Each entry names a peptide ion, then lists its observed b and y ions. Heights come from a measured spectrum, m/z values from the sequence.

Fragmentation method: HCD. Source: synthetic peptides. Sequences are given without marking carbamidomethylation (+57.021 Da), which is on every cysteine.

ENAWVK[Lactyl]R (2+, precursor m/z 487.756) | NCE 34
175.119 34 y1
244.093 11 b2
315.130 5 b3
330.695 3 y4²⁺
375.235 44 y2
474.303 100 y3
660.383 53 y4
731.420 39 y5
845.463 4 y6

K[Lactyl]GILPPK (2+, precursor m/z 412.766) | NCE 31
147.113 34 y1
244.166 33 y2
258.145 29 b2
341.218 100 y3
371.229 68 b3
454.302 9 y4
484.313 21 b4
567.386 8 y5
581.366 11 b5
624.408 12 y6

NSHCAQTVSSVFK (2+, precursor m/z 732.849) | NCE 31
147.113 86 y1
202.082 11 b2
294.181 100 y2
339.141 43 b3
349.637 1 b6²⁺
384.219 1 y7²⁺
393.250 20 y3
400.161 7 b7²⁺
448.248 1 y8²⁺
449.695 7 b8²⁺
480.282 20 y4
493.211 14 b9²⁺
499.172 31 b4
536.727 1 b10²⁺
567.314 46 y5
570.209 20 b5
632.311 86 y11²⁺
666.382 17 y6
675.827 28 y12²⁺
698.267 28 b6
767.430 25 y7
799.315 13 b7
895.488 22 y8
898.384 11 b8
966.525 49 y9
985.416 14 b9
1072.448 7 b10
1126.556 77 y10
1171.516 11 b11
1263.615 6 y11
1318.584 6 b12

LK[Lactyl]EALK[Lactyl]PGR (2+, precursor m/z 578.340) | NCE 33
175.119 54 y1
314.207 45 b2
329.193 33 y3
443.250 9 b3
514.287 8 b4
529.309 12 y4
642.393 12 y5
713.430 40 y6
842.473 100 y7
1042.589 5 y8

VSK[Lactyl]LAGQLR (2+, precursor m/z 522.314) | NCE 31
175.119 39 y1
187.108 12 b2
288.203 7 y2
387.224 16 b3
416.262 9 y3
429.264 12 y7²⁺
435.258 1 b8²⁺
472.780 8 y8²⁺
473.283 46 y4
500.308 3 b4
544.320 100 y5
571.345 1 b5
657.404 96 y6
756.425 1 b7
857.520 27 y7
944.552 18 y8

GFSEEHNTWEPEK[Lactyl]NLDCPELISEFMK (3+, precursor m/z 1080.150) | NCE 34
147.113 59 y1
278.153 23 y2
425.222 18 y3
554.264 17 y4
641.296 84 y5
754.380 31 y6
801.316 34 b7
867.464 16 y7
902.364 30 b8
996.507 17 y8
1088.443 50 b9
1093.560 82 y9
1217.486 100 b10

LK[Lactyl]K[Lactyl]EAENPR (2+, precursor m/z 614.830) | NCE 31
175.119 8 y1
272.172 19 y2
314.207 37 b2
322.187 1 b4²⁺
358.172 1 y6²⁺
386.215 11 y3
422.227 1 b6²⁺
458.230 5 y7²⁺
514.324 13 b3
515.257 12 y4
558.288 28 y8²⁺
586.294 29 y5
643.366 2 b4
714.403 1 b5
715.337 49 y6
843.446 1 b6
915.453 100 y7
957.489 1 b7
1115.569 4 y8

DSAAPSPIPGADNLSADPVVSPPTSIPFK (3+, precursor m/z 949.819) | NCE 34
147.113 38 y1
274.103 33 b3
294.181 21 y2
345.140 22 b4
391.234 48 y3
395.229 33 y7²⁺
739.362 17 b8
789.451 16 y7
886.503 100 y8
973.535 45 y9
1072.604 17 y10
1193.543 15 b13
1268.725 30 y12

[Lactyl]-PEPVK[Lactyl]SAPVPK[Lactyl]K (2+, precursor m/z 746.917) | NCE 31
147.113 25 y1
170.081 26 b1
299.124 11 b2
347.229 44 y2
396.177 17 b3
444.282 100 y3
475.745 1 b8²⁺
495.245 7 b4
499.798 1 y8²⁺
549.332 6 y9²⁺
597.858 42 y10²⁺
640.403 19 y5
662.380 1 y11²⁺
695.361 7 b5
711.440 12 y6
782.393 4 b6
798.472 23 y7
998.588 11 y8
1049.551 1 b9
1097.656 1 y9
1146.604 2 b10
1194.709 13 y10
1323.752 1 y11

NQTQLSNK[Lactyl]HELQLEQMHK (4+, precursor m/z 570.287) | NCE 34
147.113 85 y1
243.109 73 b2
284.172 44 y2
344.156 12 b3
393.202 11 y6²⁺
415.212 40 y3
457.232 7 y7²⁺
536.272 8 y12³⁺
536.278 8 b13³⁺
543.271 47 y4
562.278 37 b9²⁺
565.282 30 y13³⁺
646.824 27 y10²⁺
672.313 86 y5
746.882 22 y11²⁺
785.397 61 y6
803.904 22 y12²⁺
803.913 22 b13²⁺
847.420 100 y13²⁺
903.962 81 y14²⁺
913.456 25 y7
1026.540 21 y8
1155.583 18 y9
1292.642 20 y10

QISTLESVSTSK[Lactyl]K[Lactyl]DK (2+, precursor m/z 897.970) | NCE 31
147.113 29 y1
242.150 82 b2
262.140 14 y2
329.182 32 b3
430.230 6 b4
462.256 100 y3
543.314 8 b5
562.296 3 y9²⁺
662.372 32 y4
683.359 10 y11²⁺
749.404 22 y5
759.388 12 b7
767.404 1 b13²⁺
777.399 8 y13²⁺
850.452 34 y6
937.484 96 y7
1036.552 19 y8
1046.536 1 b10
1123.584 73 y9
1252.627 70 y10
1365.711 29 y11
1466.758 8 y12
1553.791 31 y13

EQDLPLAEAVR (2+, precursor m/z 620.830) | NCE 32
175.119 100 y1
258.108 5 b2
273.156 4 y5²⁺
274.187 3 y2
345.224 5 y3
373.135 11 b3
378.224 9 y7²⁺
474.267 10 y4
486.219 1 b4
492.280 2 y9²⁺
545.304 9 y5
658.388 5 y6
755.441 81 y7
868.525 6 y8
967.473 1 b9
983.552 15 y9

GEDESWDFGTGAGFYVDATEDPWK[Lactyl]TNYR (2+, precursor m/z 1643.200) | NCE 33
175.119 6 y1
302.098 5 b3
338.182 6 y2
452.225 11 y3
553.273 25 y4
753.389 7 y5
1036.521 100 y7
1151.548 11 y8
1381.638 7 y10
1452.675 7 y11
1567.702 11 y12
1666.771 6 y13
1829.834 6 y14